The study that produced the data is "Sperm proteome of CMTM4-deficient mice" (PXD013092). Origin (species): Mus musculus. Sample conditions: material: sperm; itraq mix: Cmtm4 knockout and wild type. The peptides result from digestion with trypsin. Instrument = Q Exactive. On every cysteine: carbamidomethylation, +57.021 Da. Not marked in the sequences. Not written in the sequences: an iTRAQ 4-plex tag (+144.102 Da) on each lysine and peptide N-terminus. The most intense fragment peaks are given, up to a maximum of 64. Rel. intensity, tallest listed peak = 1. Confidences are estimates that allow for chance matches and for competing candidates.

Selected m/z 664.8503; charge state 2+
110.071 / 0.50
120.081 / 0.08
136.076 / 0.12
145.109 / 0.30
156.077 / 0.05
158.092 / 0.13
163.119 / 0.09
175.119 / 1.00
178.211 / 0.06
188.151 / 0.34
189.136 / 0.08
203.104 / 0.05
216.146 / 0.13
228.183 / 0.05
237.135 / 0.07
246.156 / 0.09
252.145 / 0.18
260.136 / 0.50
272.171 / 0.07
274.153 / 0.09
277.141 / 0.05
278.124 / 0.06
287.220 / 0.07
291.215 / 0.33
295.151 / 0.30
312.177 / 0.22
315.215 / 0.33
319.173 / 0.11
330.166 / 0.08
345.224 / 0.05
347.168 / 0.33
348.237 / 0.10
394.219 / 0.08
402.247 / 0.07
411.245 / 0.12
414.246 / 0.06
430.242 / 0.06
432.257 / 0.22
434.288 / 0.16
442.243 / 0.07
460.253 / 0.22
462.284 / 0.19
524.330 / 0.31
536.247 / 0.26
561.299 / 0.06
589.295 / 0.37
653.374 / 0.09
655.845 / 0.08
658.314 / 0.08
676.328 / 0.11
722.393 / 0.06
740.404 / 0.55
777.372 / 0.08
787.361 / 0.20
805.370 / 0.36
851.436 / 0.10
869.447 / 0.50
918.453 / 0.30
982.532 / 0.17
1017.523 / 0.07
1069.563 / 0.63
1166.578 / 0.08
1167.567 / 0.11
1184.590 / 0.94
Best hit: DSLESELVHR 99%
Modifications: only the fixed ones; Formula: C53[13C]3H93N16[15N]O20; Cleavages seen: 9 of 9; From protein: Transport and Golgi organization protein 1 homolog (Mia3, Q8BI84); Location: 536-545; Stretches of unproven order: none
What each peak is:
  175.119 y1
  1069.563 y9
  740.404 y6
  260.136 b1
  110.071 immonium H
  869.447 y7
  589.295 b4
  805.370 b6
  347.168 b2
  524.330 y4
  295.151 y2-NH3
  145.109 cleaved tag
  918.453 b7
  432.257 a3
  312.177 y2
  460.253 b3
  787.361 b6-H2O
  982.532 y8
  158.092 y1-NH3
  411.245 y3
  676.328 b5
  319.173 a2
  851.436 y7-H2O
  653.374 y5
  658.314 b5-H2O
  330.166 internal SLE
  394.219 y3-NH3
  655.845 p-H2O^2+
  777.372 a6
  442.243 b3-H2O
  1017.523 b8
  237.135 internal VH
  561.299 a4
  722.393 y6-H2O